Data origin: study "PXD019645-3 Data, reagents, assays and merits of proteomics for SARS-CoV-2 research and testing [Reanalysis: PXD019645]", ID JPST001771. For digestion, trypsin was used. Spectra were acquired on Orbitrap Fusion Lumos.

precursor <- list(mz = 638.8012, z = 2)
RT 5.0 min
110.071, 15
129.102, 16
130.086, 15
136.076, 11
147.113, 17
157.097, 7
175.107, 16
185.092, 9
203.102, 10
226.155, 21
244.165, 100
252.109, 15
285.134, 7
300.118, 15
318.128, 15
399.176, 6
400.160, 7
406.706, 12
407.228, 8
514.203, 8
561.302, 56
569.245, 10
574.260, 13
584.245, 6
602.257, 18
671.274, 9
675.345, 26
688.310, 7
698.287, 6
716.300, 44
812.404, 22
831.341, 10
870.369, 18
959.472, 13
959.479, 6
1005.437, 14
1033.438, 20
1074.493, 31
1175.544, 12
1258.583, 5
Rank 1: TTDFHNPGYPK
P(correct): 99%
PTMs: none
Formula: C58H81N15O18
Calculated mass: 1275.5884 Da
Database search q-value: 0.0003
Observed mass: 1275.588 Da
Order taken from the database: P7-G8
Annotated peaks: 147.113 y1, 244.165 y2, 407.228 y3, 561.302 y5, 675.345 y6, 812.404 y7, 406.706 y7++, 959.472 y8, 1074.493 y9, 1175.544 y10, 203.102 b2, 318.128 b3, 602.257 b5, 716.300 b6, 870.369 b8, 1033.438 b9, 129.102 y1-H2O, 130.086 y1-NH3, 226.155 y2-H2O, 185.092 b2-H2O, 300.118 b3-H2O, 584.245 b5-H2O, 698.287 b6-H2O, 175.107 a2, 574.260 a5, 1005.437 a9, 252.109 internal HN, 285.134 internal FH, 399.176 internal FHN, 400.160 internal DFH, 514.203 internal DFHN, 110.071 imm H, 136.076 imm Y